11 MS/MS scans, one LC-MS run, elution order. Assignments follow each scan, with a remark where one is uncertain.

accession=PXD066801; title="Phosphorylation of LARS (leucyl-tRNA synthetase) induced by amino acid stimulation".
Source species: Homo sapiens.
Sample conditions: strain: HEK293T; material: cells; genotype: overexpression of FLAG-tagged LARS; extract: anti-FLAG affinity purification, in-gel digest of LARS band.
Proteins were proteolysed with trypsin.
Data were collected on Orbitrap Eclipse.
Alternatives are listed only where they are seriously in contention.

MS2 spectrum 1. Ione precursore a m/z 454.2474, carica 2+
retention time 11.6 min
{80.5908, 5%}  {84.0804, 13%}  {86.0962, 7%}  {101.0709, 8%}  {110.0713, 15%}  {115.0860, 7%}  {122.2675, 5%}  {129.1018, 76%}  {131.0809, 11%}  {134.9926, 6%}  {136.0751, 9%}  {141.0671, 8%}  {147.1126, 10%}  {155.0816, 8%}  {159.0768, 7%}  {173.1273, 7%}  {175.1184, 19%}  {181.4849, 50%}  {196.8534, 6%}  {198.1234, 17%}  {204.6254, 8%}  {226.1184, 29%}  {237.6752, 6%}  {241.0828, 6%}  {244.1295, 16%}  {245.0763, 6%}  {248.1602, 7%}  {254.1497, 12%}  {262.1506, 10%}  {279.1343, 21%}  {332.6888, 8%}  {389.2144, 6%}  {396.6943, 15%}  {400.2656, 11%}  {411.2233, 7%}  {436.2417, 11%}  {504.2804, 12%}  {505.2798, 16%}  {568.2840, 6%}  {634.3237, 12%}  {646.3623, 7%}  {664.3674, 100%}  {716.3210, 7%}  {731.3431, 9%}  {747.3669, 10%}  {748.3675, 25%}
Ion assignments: none made
Best hit: unknown
Measured neutral mass: 906.480 Da

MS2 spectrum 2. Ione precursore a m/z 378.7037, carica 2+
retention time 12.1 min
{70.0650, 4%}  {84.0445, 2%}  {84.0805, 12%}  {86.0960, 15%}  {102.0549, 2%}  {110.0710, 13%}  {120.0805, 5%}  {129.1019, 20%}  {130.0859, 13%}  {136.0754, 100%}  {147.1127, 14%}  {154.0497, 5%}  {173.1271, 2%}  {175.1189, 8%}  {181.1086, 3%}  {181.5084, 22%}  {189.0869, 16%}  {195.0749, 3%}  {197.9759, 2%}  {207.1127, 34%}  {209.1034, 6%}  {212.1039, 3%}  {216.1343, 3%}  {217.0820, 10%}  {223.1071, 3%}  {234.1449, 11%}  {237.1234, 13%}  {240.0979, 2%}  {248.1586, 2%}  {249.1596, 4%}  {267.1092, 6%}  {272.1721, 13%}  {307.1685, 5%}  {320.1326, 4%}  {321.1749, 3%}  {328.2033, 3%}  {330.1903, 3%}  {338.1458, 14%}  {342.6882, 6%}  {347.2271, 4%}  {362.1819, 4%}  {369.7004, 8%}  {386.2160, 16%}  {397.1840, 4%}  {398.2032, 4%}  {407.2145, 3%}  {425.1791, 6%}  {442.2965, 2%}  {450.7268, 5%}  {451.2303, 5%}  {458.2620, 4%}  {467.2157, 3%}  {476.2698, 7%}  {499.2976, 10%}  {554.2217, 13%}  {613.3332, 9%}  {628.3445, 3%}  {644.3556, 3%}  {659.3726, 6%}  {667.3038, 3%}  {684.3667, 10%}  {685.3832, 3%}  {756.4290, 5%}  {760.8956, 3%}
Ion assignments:
| m/z | ion |
|---|---|
| 70.0650 | imm P |
| 84.0445 | imm E-H2O |
| 86.0960 | imm L/I |
| 102.0549 | imm E |
| 175.1189 | y1 |
| 240.0979 | b2-H2O |
| 272.1721 | y2 |
| 369.7004 | precursor-H2O^2 |
| 386.2160 | y4 |
| 499.2976 | y5 |
| 628.3445 | y6 |
Best hit: QEIGGPR, 80%; or anything else, 20%
Measured neutral mass: 755.393 Da

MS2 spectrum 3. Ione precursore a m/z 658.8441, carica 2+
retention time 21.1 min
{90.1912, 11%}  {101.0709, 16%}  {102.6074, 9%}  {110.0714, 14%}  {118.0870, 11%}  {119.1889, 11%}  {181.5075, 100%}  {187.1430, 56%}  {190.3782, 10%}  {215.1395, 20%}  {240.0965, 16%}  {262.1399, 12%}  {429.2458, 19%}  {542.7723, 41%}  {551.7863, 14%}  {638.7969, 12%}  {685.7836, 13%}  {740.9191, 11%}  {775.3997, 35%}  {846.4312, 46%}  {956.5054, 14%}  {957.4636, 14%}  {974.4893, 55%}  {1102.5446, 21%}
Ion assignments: none made
Best hit: no confident match
Measured neutral mass: 1315.674 Da

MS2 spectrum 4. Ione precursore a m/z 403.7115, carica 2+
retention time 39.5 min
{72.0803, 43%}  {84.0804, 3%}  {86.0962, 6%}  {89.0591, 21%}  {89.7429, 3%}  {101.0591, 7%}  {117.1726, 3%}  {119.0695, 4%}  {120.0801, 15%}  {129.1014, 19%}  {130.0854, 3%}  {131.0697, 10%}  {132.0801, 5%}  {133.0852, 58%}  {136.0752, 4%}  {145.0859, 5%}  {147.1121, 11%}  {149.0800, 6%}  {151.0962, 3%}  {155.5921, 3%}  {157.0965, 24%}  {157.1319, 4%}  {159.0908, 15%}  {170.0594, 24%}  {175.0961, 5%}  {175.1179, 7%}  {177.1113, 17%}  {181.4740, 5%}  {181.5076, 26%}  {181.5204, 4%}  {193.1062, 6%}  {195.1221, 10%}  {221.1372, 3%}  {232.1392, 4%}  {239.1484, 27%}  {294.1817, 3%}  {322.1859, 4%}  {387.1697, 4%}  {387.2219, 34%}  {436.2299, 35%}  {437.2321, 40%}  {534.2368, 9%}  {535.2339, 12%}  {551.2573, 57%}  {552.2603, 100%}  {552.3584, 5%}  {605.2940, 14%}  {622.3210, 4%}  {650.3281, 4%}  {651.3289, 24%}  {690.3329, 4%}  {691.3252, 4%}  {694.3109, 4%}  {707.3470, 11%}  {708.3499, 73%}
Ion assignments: none made
Best hit: no confident match
Measured neutral mass: 805.408 Da

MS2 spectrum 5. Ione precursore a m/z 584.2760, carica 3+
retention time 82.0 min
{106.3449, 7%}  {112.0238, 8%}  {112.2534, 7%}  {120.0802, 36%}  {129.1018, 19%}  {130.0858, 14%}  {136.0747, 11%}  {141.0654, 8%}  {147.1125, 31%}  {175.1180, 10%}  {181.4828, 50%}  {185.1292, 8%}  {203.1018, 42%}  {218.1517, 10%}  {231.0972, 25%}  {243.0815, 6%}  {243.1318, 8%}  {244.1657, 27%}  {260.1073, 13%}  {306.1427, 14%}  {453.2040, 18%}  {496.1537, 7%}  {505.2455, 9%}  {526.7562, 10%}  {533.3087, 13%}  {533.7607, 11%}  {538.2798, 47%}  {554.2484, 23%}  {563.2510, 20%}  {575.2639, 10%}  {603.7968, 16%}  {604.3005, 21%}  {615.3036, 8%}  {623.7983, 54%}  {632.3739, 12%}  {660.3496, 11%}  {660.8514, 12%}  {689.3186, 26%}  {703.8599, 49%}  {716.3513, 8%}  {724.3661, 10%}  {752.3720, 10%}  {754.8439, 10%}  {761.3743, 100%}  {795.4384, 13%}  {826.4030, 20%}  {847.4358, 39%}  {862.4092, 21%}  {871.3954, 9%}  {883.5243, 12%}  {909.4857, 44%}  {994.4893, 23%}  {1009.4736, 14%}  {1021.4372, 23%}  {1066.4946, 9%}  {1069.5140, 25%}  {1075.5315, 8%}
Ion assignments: none made
Best hit: no peptide assigned
Measured neutral mass: 1749.806 Da

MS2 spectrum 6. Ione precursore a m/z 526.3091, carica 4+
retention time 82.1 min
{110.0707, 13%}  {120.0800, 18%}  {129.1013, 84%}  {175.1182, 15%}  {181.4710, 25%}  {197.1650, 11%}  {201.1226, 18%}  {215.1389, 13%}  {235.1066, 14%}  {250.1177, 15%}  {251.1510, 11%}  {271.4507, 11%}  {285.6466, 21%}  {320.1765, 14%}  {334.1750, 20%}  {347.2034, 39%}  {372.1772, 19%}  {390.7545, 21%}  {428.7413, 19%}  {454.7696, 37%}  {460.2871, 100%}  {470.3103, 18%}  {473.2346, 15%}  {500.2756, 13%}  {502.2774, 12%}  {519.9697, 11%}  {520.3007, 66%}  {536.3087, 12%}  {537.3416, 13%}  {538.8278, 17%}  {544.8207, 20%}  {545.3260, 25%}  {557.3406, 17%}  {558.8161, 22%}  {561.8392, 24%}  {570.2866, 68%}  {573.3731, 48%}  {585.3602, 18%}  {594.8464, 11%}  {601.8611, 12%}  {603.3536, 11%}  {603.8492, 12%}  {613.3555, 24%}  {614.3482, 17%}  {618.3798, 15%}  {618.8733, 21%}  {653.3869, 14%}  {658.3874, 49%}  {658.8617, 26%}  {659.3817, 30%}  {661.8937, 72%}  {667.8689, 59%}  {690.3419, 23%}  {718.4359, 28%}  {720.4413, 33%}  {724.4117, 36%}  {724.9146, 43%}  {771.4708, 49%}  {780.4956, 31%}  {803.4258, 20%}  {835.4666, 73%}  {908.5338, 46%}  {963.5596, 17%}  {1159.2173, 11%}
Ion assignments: none made
Best hit: not identified
Measured neutral mass: 2101.207 Da
Several fragments fit a peptide of similar m/z: KIEEIKDFLLTAR [z=3] - y1 175.1182, y3 347.2034, y4 460.2871, y5 573.3731, b5 613.3555, y6 720.4413, y7 835.4666, y8 963.5596

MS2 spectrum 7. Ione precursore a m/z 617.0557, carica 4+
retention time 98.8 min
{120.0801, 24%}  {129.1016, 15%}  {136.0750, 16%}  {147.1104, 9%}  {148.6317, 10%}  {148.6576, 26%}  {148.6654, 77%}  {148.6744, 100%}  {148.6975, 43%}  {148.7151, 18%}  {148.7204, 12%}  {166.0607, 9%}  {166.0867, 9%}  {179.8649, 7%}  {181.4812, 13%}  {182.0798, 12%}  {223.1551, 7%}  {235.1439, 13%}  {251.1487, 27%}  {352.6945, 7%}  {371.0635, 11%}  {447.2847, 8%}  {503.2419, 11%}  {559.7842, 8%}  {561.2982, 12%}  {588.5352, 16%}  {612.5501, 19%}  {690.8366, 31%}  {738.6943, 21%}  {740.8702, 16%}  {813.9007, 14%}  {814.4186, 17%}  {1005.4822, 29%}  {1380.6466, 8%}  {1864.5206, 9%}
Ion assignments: none made
Best hit: no confident match
Measured neutral mass: 2464.194 Da

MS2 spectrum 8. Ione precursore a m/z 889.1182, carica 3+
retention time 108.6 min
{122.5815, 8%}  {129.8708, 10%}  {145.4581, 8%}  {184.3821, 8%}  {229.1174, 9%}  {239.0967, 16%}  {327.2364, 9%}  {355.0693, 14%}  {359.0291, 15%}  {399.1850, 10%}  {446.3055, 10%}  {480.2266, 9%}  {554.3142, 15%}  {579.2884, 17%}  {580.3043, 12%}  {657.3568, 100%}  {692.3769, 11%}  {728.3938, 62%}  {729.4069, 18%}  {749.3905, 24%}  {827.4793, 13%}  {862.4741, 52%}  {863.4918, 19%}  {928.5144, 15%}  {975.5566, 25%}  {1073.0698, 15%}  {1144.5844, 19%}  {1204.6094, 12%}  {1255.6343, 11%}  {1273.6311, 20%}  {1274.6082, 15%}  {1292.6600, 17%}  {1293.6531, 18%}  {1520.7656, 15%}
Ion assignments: none made
Best hit: unidentified
Measured neutral mass: 2664.333 Da
Several fragments fit a peptide of similar m/z: HNVEVLGILSDDVETDTVAPGENLK [z=3] - b5 579.2884, y6 657.3568, b6 692.3769, y7 728.3938, b7 749.3905, b8 862.4741, y9 928.5144, b9 975.5566, y11 1144.5844, y12 1273.6311, b14 1520.7656

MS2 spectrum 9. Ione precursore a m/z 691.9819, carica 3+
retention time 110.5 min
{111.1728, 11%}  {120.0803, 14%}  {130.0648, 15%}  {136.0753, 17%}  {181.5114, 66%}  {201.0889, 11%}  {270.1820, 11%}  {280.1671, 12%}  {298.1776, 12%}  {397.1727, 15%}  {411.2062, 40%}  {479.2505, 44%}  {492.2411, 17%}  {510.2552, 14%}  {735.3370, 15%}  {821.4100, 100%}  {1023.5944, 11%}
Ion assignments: none made
Best hit: no reliable match
Measured neutral mass: 2072.924 Da

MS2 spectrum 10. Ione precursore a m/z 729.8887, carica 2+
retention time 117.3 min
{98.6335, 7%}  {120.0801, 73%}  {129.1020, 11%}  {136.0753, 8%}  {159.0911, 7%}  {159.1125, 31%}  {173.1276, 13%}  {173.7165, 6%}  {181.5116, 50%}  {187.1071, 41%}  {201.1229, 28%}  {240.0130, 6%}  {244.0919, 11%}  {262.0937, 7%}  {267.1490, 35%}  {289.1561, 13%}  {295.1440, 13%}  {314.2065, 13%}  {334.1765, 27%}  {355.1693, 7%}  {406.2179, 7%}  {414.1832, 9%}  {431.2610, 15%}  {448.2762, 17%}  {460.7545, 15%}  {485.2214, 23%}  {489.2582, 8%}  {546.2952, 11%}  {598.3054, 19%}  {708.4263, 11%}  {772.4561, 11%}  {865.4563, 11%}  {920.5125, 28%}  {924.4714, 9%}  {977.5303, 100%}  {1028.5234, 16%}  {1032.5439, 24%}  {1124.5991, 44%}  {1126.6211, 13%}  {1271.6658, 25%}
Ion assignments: none made
Best hit: not identified
Measured neutral mass: 1457.763 Da
Several fragments fit a peptide of similar m/z: SVFFGPDFITVTK [z=2] - b2 187.1071, b3 334.1765, y4 448.2762, y6 708.4263, y8 920.5125, y9 977.5303, y10 1124.5991, y11 1271.6658

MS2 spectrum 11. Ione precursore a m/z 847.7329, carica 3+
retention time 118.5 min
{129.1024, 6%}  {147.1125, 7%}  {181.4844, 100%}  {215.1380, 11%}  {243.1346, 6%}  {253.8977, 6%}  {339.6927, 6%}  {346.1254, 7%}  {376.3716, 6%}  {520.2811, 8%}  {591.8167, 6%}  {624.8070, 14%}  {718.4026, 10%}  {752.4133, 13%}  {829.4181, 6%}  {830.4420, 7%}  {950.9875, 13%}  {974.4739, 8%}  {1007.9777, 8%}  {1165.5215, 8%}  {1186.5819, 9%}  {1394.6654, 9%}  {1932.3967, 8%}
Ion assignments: none made
Best hit: unassigned
Measured neutral mass: 2540.177 Da